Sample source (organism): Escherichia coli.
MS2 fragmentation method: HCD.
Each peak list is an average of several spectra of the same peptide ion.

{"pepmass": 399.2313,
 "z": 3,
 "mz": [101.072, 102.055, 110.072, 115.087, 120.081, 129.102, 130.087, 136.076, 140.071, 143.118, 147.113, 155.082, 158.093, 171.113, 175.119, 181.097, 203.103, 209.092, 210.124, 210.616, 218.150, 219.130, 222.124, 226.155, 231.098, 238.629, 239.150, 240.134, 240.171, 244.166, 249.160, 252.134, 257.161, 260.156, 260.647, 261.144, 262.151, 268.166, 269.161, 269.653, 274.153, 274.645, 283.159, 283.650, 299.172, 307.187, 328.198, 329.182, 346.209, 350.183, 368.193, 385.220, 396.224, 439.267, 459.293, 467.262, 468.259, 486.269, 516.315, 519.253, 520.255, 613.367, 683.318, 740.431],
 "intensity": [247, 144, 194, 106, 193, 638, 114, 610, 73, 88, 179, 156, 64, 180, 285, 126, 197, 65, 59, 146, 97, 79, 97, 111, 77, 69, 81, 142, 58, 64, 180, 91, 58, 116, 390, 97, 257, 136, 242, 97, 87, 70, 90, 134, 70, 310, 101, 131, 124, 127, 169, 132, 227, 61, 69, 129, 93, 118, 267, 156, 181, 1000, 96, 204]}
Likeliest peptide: QKQPTPGIQAK
Estimated probability: 0.99
Modified residues: none
Formula: C52H90N16O16
Monoisotopic mass: 1194.6721 Da
Cleavages seen: 8 of 10
Organism: Escherichia coli
Marked peaks: 147.113 = y(1), 218.150 = y(2), 346.209 = y(3), 459.293 = y(4), 516.315 = y(5), 613.367 = y(6), 307.187 = y(6)++, 257.161 = b(2), 385.220 = b(3), 129.102 = y(1)-H2O, 130.087 = y(1)-NH3, 328.198 = y(3)-H2O, 329.182 = y(3)-NH3, 239.150 = b(2)-H2O, 240.134 = b(2)-NH3, 120.081 = b(2)-H2O++, 368.193 = b(3)-NH3, 283.159 = b(5)-H2O++, 283.650 = b(5)-NH3++, 101.072 = a(1), 268.166 = int PGI, 299.172 = int GIQ, 396.224 = int PGIQ, 467.262 = int PGIQA